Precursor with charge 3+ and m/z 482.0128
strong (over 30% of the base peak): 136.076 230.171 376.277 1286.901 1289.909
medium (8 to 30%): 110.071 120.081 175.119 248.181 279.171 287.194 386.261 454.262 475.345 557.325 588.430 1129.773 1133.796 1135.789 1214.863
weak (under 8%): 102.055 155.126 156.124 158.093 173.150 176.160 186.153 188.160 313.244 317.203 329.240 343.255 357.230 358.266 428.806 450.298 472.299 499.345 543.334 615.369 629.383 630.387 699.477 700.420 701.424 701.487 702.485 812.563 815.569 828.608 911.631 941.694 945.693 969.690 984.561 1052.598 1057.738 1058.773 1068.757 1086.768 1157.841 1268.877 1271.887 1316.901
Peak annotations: 230.171 is tag ion, 287.194 is b1, 358.266 is a2, 376.277 is y1, 386.261 is b2, 428.806 is b4++, 475.345 is y2, 499.345 is b3, 588.430 is y3, 941.694 is a5, 945.693 is y4, 969.690 is b5, 1058.773 is y5, 1068.757 is b6, 1157.841 is y6
Candidate: [TMT6plex]-GVLK[TMT6plex]IVK[TMT6plex] (confidence 0.99)
PTMs: a TMT 6/10/11-plex tag on the N-terminus, a TMT 6/10/11-plex tag on K4 and a TMT 6/10/11-plex tag on K7
Elemental formula: C60[13C]12H129N12[15N]3O14
Monoisotopic mass: 1443.0157 Da
Error: +0.6 ppm
Share of listed intensity explained: 31%
Protein: Peptidyl-prolyl cis-trans isomerase FKBP5 (FKBP5, Q13451)
Position in protein: 32-38
Organism: Homo sapiens
Order not fixed by the main ion series: none

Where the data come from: Species: Homo sapiens. The sample: strain: iPSC line with NKX2-1 GFP and SFTPC tdTomato reporters; material: iPSC-derived alveolar epithelial type 2 cells; genotype: doxycycline-inducible KRAS G12D in AAVS1; extract: whole proteome; tmt mix: doxycycline vs vehicle. The proteins were cleaved with trypsin. Which instrument? Q Exactive HF-X. Fragment peaks have been charge-reduced to 1+ wherever their charge could be determined.